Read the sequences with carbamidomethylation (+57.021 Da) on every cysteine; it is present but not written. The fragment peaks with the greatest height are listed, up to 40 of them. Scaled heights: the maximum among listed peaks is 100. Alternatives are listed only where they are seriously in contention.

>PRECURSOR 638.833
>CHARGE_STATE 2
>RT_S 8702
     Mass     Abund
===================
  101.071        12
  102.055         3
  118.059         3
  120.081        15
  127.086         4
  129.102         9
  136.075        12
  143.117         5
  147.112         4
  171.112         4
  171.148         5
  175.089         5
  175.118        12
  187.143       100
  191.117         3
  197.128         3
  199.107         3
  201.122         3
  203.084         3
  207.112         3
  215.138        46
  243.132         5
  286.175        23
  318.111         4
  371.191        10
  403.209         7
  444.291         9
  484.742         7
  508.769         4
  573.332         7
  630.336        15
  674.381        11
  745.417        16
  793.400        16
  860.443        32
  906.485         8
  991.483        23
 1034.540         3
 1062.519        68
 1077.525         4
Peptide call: LEQLYGAVPMR, probability 90%
Modifications: none
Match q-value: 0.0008
Measured neutral mass: 1275.651 Da
Peak labels: imm(Q) at 101.07; imm(E) at 102.06; imm(Y) at 136.08; y1 at 175.12; a2 at 215.14; b2 at 243.13; b3 at 371.19; y3 at 403.21; y6 at 630.34; y7 at 793.40; y8 at 906.49; y9 at 1034.54

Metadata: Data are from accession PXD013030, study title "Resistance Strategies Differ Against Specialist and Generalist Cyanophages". The sample was digested using trypsin. How were the spectra acquired? On Q Exactive, using HCD.